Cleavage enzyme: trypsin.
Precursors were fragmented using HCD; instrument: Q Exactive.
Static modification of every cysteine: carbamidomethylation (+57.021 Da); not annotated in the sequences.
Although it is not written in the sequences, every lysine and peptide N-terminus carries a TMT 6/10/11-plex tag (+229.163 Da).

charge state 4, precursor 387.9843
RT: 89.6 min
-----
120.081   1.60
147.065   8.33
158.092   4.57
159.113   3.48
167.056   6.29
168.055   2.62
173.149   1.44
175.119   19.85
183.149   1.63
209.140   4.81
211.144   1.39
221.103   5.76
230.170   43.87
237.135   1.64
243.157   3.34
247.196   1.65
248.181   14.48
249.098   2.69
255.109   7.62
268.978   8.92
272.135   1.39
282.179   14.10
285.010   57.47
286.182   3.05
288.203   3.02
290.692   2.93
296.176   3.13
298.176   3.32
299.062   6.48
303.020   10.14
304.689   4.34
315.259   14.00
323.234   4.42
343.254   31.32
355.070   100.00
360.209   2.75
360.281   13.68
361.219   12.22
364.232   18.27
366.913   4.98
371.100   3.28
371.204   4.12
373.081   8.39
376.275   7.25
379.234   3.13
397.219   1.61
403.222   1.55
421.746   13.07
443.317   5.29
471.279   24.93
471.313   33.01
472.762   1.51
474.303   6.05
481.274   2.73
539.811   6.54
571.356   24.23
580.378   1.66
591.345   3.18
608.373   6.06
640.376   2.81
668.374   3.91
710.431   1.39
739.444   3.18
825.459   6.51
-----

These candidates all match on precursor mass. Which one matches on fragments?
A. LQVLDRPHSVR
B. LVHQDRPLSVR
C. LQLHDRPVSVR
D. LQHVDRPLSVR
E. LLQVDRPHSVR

Answer: D
b and y ions matched to peaks: 6 for A, 9 for B, 6 for C, 15 for D and 3 for E.

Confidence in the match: 99%
Peaks accounted for: 158.092 y(1)-NH3 | 175.119 y(1) | 183.149 internal-PL-CO | 209.140 internal-HV-CO | 211.144 internal-PL | 230.170 cleaved tag | 237.135 internal-HV | 243.157 y(6)+++ | 272.135 internal-DR | 286.182 y(5)++ | 296.176 b(3)-NH3++ | 298.176 internal-PLS | 304.689 b(3)++ | 315.259 a(1) | 343.254 b(1) | 360.209 y(9)+++ | 361.219 y(3) | 364.232 y(6)++ | 371.204 internal-VDR | 403.222 b(5)-NH3++ | 421.746 y(7)++ | 443.317 a(2) | 471.279 y(8)++ | 471.313 b(2) | 474.303 y(4) | 481.274 b(6)-NH3++ | 539.811 y(9)++ | 571.356 y(5) | 580.378 a(3) | 591.345 b(3)-NH3 | 608.373 b(3) | 710.431 y(6)-NH3 | 825.459 y(7)-NH3